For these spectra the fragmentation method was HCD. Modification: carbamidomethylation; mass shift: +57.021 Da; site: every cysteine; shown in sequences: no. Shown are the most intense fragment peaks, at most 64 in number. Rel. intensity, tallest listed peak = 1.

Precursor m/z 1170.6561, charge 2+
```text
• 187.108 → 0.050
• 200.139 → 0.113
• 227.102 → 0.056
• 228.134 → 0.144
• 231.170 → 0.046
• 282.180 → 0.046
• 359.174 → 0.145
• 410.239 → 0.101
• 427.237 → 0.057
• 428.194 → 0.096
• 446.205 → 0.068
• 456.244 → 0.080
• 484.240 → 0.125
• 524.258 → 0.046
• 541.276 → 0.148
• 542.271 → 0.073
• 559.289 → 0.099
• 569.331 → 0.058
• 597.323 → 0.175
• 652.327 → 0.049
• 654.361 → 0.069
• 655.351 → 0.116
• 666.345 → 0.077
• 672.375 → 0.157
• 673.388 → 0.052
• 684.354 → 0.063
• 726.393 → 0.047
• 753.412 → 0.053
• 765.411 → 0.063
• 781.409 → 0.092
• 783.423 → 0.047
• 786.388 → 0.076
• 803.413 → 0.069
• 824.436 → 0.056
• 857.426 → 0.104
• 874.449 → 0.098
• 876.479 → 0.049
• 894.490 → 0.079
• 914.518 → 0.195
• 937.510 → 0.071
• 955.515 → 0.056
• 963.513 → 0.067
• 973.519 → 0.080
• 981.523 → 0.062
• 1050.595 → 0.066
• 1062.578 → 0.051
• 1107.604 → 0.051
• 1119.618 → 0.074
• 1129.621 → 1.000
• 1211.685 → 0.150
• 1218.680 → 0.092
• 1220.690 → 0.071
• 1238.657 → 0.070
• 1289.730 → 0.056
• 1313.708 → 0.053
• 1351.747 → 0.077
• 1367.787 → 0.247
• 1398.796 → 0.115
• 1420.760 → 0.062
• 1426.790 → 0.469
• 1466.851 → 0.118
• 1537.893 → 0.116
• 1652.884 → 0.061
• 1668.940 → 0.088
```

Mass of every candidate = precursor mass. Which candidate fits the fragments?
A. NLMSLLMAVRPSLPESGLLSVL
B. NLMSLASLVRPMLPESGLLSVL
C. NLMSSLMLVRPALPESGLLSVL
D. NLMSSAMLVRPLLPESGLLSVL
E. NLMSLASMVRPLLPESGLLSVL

A, namely NLMSLLMAVRPSLPESGLLSVL.

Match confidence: 0.99
Ions assigned: 187.108: int(SV), 200.139: a2, 227.102: int(PE), 228.134: b2, 231.170: y2, 359.174: b3, 428.194: b4-H2O, 446.205: b4, 484.240: int(PESGL), 541.276: b5-H2O, 559.289: b5, 597.323: int(PESGLL), 654.361: b6-H2O, 655.351: b6-NH3, 672.375: b6, 753.412: b14-H2O^2+, 786.388: b7-NH3, 803.413: b7, 857.426: b8-NH3, 874.449: b8, 914.518: y9, 955.515: b18^2+, 973.519: b9, 1129.621: b10, 1211.685: y12, 1313.708: b12, 1367.787: y13, 1398.796: a13, 1426.790: b13, 1466.851: y14, 1537.893: y15, 1652.884: b15, 1668.940: y16